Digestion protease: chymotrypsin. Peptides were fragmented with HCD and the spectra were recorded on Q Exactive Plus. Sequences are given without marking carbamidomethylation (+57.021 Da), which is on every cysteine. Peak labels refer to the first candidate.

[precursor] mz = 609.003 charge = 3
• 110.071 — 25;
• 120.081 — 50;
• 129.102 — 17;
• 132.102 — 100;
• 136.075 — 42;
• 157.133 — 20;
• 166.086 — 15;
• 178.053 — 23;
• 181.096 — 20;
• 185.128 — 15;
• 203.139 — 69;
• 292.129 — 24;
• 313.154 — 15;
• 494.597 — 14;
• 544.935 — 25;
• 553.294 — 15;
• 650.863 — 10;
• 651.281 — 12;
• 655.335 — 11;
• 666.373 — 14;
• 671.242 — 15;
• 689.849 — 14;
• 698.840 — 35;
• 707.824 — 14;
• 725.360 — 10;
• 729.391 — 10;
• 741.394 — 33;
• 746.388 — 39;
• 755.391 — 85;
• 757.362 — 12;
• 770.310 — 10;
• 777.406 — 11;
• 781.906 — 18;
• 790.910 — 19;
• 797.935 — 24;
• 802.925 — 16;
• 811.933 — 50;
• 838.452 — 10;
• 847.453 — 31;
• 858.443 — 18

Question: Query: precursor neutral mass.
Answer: A neutral mass of 1823.987 Da follows from (m/z − 1.00728) × 3.

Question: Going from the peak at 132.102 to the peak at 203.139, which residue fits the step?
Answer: Here the gap is 71.037, a match for alanine (A) with its residue mass of 71.037.

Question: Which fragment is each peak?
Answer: y1 +L (132.102), y2 +A (203.139), b2 +YQ (292.129), b7 (858.443), b11²⁺ (655.335), b13²⁺ +SI (755.391), b14²⁺ +L (811.933), b15²⁺ +A (847.453), y2-H2O (185.128), b9-H2O²⁺ (553.294), b12-H2O²⁺ (689.849), b13-H2O²⁺ (746.388), b14-H2O²⁺ (802.925), b15-H2O²⁺ (838.452), imm. H (110.071), imm. Y (136.075)

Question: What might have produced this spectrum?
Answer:
1) YQPRALEKHADSILAL (confidence 99%)